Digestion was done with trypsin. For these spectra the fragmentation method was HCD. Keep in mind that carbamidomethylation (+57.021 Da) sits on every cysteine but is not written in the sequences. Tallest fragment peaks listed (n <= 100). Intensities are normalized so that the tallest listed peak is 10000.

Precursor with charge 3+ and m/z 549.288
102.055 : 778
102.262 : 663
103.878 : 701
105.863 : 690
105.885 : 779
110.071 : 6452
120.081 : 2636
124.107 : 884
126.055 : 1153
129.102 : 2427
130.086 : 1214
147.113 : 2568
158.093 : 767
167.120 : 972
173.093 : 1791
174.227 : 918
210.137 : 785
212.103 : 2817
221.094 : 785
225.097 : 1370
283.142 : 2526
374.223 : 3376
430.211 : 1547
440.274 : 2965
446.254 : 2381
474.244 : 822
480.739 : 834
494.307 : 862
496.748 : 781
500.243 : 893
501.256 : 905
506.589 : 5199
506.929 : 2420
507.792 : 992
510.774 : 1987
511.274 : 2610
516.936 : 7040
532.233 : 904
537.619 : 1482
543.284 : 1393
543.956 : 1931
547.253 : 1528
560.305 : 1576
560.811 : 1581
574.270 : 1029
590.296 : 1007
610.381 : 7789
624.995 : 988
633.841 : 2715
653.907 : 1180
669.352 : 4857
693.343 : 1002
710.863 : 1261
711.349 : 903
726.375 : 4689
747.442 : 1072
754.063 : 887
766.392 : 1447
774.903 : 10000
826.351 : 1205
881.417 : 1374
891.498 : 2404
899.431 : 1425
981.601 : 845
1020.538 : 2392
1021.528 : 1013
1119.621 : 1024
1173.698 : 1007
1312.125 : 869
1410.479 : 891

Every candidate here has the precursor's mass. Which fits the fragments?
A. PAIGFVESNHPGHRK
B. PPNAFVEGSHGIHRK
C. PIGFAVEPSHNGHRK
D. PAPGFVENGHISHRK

B

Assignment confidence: very high, 99%
Fragment assignments:
| m/z | ion |
|---|---|
| 102.055 | imm(E) |
| 110.071 | imm(H) |
| 120.081 | imm(F) |
| 129.102 | y1-H2O+ |
| 130.086 | y1-NH3+ |
| 147.113 | y1+ |
| 167.120 | a2+ |
| 212.103 | internal-PN |
| 225.097 | internal-SH |
| 283.142 | internal-PNA |
| 374.223 | y6++ |
| 430.211 | internal-PNAF |
| 440.274 | y3+ |
| 446.254 | y8++ |
| 510.774 | y9++ |
| 543.284 | prec-H2O+++ |
| 547.253 | b11++ |
| 560.305 | y10++ |
| 560.811 | y10++ M+1 |
| 610.381 | y5+ |
| 633.841 | y11++ |
| 669.352 | y12++ |
| 726.375 | y13++ |
| 747.442 | y6+ |
| 766.392 | y14-NH3++ |
| 774.903 | y14++ |
| 881.417 | b9-H2O+ |
| 891.498 | y8+ |
| 899.431 | b9+ |
| 1020.538 | y9+ |
| 1119.621 | y10+ |